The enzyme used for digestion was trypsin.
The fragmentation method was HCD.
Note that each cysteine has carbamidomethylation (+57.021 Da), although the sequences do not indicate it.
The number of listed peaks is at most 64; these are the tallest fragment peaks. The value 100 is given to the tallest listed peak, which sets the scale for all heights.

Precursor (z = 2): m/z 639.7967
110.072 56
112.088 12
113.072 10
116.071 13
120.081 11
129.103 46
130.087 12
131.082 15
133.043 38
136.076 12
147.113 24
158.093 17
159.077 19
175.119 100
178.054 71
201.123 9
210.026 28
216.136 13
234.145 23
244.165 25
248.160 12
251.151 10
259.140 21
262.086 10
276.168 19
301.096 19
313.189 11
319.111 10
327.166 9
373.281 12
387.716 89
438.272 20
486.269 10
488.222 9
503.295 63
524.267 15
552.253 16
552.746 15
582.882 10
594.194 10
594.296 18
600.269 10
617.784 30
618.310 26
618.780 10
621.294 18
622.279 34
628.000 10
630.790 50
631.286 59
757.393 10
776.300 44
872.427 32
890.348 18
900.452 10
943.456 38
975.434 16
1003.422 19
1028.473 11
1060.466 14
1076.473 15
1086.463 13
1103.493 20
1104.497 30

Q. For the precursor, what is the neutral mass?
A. 1277.579 Da, which is the difference m/z − 1.00728 multiplied by 2.

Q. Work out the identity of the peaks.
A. 175.119 [y1 +R], 276.168 [y2 +T], 503.295 [y4 +NL], 387.716 [y6^2 +RD], 159.077 [b2 +GT], 319.111 [b3 +C], 776.300 [b7], 890.348 [b8 +N], 1003.422 [b9 +L], 552.746 [b10^2 +T], 158.093 [y1-17], 259.140 [y2-17], 486.269 [y4-17], 757.393 [y6-17], 872.427 [y7-17], 943.456 [y8-17], 1103.493 [y9-17], 552.253 [y9-17^2], 301.096 [b3-18], 1086.463 [b10-18], 131.082 [a2], 975.434 [a9], 630.790 [precursor-18^2], 631.286 [precursor-17^2], 262.086 [internal-TC], 112.088 [Imm-R-17], 133.043 [Imm-C(cam)]

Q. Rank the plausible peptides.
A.
* GTCADRDNLTR, high, 99%

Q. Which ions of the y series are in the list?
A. y1, y2, y4 and y6.

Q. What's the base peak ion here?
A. Peak m/z 175.119 -> y1: the last residue (R), charge 1+.

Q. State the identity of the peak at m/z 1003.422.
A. Identity of m/z 1003.422: b9 - the first 9 residues (GTCADRDNL), charge 1+.